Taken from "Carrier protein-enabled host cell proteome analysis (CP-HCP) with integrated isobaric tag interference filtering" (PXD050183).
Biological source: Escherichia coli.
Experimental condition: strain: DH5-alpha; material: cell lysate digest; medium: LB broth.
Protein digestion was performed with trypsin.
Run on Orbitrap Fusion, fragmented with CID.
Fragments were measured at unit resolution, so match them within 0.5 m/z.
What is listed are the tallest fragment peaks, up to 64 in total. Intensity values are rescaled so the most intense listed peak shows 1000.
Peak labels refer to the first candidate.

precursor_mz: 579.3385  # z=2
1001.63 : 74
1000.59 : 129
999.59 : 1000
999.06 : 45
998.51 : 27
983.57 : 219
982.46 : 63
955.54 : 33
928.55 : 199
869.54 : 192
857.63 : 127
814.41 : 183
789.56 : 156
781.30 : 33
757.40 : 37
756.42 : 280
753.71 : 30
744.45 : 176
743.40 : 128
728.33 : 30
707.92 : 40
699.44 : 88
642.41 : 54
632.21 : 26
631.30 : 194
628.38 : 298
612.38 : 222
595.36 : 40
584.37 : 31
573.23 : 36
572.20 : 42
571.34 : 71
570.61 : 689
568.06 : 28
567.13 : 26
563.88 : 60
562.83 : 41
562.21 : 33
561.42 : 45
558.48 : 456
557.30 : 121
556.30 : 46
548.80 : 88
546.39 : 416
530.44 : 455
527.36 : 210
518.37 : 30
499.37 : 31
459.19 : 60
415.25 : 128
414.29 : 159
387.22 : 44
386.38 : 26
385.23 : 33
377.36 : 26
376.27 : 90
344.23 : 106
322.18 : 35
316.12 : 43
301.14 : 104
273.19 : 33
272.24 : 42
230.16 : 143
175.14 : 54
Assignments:
175.14	y1 +R
612.38	y5
743.40	y6 +M
814.41	y7 +A
344.23	b1 +(+229.16)-N
415.25	b2 +A
546.39	b3 +M
756.42	b5 +PL
869.54	b6 +L
983.57	b7 +N
385.23	y3-NH3
595.36	y5-NH3
316.12	a1
387.22	a2
518.37	a3
955.54	a7
570.61	prec-H2O 2+
757.40	b5 isotope
Matches:
1. (+229.16)-NAMPLLNR | 99%
Modified residues: a TMT 6/10/11-plex tag on the N-terminus
Bond coverage: 6 of 7
Protein: NAD-dependent malic enzyme (maeA, Q8XAS9)
Species: Escherichia coli
Observed mass: 1156.662 Da